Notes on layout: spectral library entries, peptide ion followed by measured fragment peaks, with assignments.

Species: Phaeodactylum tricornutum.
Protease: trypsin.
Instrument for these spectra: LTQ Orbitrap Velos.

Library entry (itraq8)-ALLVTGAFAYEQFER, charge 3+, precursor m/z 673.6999
101.0710 3 imm(Q)
136.0760 24 imm(Y)
159.0760 8 int TG
175.1190 18 y1
183.1130 4 int VT-H2O
185.0910 2
191.1180 9 int AF-CO
201.1230 3 int VT
201.1820 2
207.1130 4 int AY-CO
219.1110 4 int AF
219.1940 3
230.1140 7 int TGA
235.1080 3 int AY
240.1350 3
276.1340 3 int QF
277.1210 3
287.1340 2 y2-NH3
293.1130 4 int YE
296.1960 4
301.7100 13
304.1610 5 y2
305.2100 4 tag ion
351.2450 12
376.2460 26 b1
392.7630 25
401.7690 9
407.2790 2
421.1680 2 int YEQ
421.2740 39
430.2790 5
434.2010 4 y3-NH3
451.2300 10 y3
451.3130 3
461.3380 6 a2
465.7990 5
488.3290 3
489.3300 69 b2
508.3370 3
538.3450 2
562.2570 3 y4-NH3
574.4190 8 a3
579.2880 21 y4
601.4150 5
602.4140 100 b3
690.3250 3 y5-H2O
701.4830 40 b4
708.3290 34 y5
802.5320 8 b5
841.5400 5 b6-H2O
854.3620 3 y6-NH3
859.5530 24 b6
871.3940 68 y6
902.5980 4 a7
930.5870 41 b7
942.4310 62 y7
1077.6490 6 b8
1089.4980 43 y8
1148.6870 6 b9
1160.5370 12 y9
1217.5560 25 y10
1318.6030 23 y11
1417.6440 2
1418.6930 3
Confidence in the match: 0.99